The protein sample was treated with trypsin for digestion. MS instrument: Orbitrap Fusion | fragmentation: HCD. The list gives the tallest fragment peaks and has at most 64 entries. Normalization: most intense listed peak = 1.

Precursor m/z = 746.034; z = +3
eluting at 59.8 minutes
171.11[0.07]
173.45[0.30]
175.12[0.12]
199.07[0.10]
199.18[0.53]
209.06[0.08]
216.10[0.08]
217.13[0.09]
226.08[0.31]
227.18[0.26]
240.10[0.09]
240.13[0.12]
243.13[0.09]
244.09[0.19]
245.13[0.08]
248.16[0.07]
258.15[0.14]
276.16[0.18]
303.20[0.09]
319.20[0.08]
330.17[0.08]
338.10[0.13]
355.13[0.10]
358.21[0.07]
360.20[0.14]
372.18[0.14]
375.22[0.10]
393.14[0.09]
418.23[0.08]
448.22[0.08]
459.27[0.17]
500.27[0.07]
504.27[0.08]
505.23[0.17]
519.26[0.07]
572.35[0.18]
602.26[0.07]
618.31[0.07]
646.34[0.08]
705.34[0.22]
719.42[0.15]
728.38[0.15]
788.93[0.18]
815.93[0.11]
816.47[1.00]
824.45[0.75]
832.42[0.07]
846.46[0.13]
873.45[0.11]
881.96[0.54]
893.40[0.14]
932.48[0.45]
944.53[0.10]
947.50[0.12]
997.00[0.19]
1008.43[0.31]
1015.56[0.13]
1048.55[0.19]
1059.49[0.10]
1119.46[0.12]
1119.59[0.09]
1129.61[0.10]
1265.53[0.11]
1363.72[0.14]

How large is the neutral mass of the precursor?
2235.080 Da = 3 × (m/z − 1.00728).

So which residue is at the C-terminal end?
Arginine [R].

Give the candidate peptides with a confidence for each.
ENETN[Deamidated]AGRPHNAQPFLVGGAR (99%)

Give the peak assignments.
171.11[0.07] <?>
173.45[0.30] <?>
175.12[0.12] <y1>
199.07[0.10] <?>
199.18[0.53] <?>
209.06[0.08] <?>
216.10[0.08] <a2>
217.13[0.09] <internal PF-CO>
226.08[0.31] <b2-H2O>
227.18[0.26] <?>
240.10[0.09] <?>
240.13[0.12] <?>
243.13[0.09] <?>
244.09[0.19] <b2>
245.13[0.08] <internal PF>
248.16[0.07] <?>
258.15[0.14] <?>
276.16[0.18] <?>
303.20[0.09] <?>
319.20[0.08] <?>
330.17[0.08] <?>
338.10[0.13] <?>
355.13[0.10] <b3-H2O>
358.21[0.07] <internal PFL>
360.20[0.14] <y4>
372.18[0.14] <?>
375.22[0.10] <?>
393.14[0.09] <?>
418.23[0.08] <?>
448.22[0.08] <?>
459.27[0.17] <y5>
500.27[0.07] <?>
504.27[0.08] <?>
505.23[0.17] <?>
519.26[0.07] <?>
572.35[0.18] <y6>
602.26[0.07] <b11-H2O(2+)>
618.31[0.07] <?>
646.34[0.08] <?>
705.34[0.22] <?>
719.42[0.15] <y7>
728.38[0.15] <?>
788.93[0.18] <y15(2+)>
815.93[0.11] <y16-NH3(2+)>
816.47[1.00] <y8>
824.45[0.75] <y16(2+)>
832.42[0.07] <?>
846.46[0.13] <?>
873.45[0.11] <y17-NH3(2+)>
881.96[0.54] <y17(2+)>
893.40[0.14] <?>
932.48[0.45] <y18(2+)>
944.53[0.10] <y9>
947.50[0.12] <?>
997.00[0.19] <y19(2+)>
1008.43[0.31] <?>
1015.56[0.13] <y10>
1048.55[0.19] <?>
1059.49[0.10] <?>
1119.46[0.12] <?>
1119.59[0.09] <?>
1129.61[0.10] <y11>
1265.53[0.11] <?>
1363.72[0.14] <y13>

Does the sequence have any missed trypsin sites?
Zero.

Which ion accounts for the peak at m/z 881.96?
Peak at m/z 881.96, assigned y17(2+): the last 17 residues (NAGRPHNAQPFLVGGAR), charge 2+.

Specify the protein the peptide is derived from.
Autotransporter beta-domain protein (HMPREF0397_1283, D5RDJ8), residues 365 to 385.